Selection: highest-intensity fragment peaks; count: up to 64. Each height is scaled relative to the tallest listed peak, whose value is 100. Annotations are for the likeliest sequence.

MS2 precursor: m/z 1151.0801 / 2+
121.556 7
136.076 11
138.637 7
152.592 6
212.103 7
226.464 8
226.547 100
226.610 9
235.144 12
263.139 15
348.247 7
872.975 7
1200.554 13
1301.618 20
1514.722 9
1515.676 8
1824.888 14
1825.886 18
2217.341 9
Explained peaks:
mz,ion
1200.554,y11
1301.618,y12 +T
1514.722,y14 +NV
1824.888,y17 +PNV
263.139,b2 +YV
235.144,a2
136.076,Y immonium
1825.886,y17 isotope
ID: YVLTPNVNVTGFYGTLTGNDR (0.90)
Modifications: none; Chemical formula: C103H157N27O33; Calculated mass: 2300.1437 Da; Share of listed intensity explained: 39%; Bond coverage: 5 of 20; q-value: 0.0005; Protein match: Uncharacterized protein (SAMN02745226_00382, A0A1M7S047)

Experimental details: Sample origin: Fervidobacterium gondwanense DSM 13020. Sample details: strain: DSM 13020; genome: CP126501. Protease for the digest: trypsin. Spectra from Orbitrap Exploris 480.